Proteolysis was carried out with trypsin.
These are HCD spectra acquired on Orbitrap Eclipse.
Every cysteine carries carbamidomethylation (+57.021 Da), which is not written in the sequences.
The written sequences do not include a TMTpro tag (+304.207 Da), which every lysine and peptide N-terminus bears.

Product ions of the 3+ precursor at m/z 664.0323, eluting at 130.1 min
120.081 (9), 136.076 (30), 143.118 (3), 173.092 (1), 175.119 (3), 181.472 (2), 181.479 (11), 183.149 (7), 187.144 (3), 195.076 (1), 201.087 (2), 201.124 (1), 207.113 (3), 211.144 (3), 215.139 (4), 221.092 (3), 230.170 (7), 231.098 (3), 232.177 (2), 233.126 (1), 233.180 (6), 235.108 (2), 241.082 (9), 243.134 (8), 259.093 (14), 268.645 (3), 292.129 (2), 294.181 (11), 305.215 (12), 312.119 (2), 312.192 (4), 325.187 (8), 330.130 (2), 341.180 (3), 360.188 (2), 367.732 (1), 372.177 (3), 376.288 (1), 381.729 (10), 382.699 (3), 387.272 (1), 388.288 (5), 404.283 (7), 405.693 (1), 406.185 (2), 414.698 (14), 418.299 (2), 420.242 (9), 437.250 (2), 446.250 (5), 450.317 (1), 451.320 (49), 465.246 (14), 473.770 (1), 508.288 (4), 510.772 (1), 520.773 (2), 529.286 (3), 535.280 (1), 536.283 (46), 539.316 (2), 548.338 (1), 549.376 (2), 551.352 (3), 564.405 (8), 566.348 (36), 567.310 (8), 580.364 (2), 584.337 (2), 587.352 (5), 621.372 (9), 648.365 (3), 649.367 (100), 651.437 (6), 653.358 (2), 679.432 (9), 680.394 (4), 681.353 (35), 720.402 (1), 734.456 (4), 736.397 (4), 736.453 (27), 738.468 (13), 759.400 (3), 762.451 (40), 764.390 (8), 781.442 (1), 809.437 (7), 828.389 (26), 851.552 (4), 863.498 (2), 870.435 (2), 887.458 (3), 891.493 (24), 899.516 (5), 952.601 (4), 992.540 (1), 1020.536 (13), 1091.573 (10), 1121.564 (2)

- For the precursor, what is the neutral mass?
  1989.075 Da, from (m/z − 1.00728) × 3.

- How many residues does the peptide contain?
  12 residues in total.

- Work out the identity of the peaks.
  649.367 -> b3, 451.320 -> y1, 536.283 -> b2, 762.451 -> b4, 566.348 -> y2, 136.076 -> Y immonium, 736.453 -> y4, 891.493 -> b5, 259.093 -> int. EE, 465.246 -> b1, 1020.536 -> b6, 305.215 -> whole tag, 1091.573 -> b7, 241.082 -> int. EE-H2O, 621.372 -> a3, 679.432 -> y3, 243.134 -> int. IE, 899.516 -> y5, 215.139 -> int. IE-CO, 734.456 -> a4, 508.288 -> a2, 372.177 -> int. IEE, 207.113 -> int. AY-CO, 221.092 -> int. YG, 231.098 -> int. EE-CO, 330.130 -> int. EEA, 312.119 -> int. EEA-H2O, 235.108 -> int. AY, 437.250 -> a1, 201.087 -> int. EA, 292.129 -> int. AYG, 863.498 -> a5, 992.540 -> a6, 548.338 -> y2-H2O, 173.092 -> int. EA-CO

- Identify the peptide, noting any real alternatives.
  {"CALIEEAYGLDK": "near certain"}

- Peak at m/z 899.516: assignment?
  The signal at m/z 899.516 corresponds to y5, namely the last 5 residues (YGLDK), charge 1+.

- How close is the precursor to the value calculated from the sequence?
  The deviation from the calculated m/z of 664.0319 is +0.6 ppm.

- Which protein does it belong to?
  Importin subunit alpha-5 (KPNA1, P52294, Homo sapiens), residues 469 to 480; it is shared, with other genes numbering 2.

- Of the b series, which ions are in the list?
  b1, b2, b3, b4, b5, b6 and b7.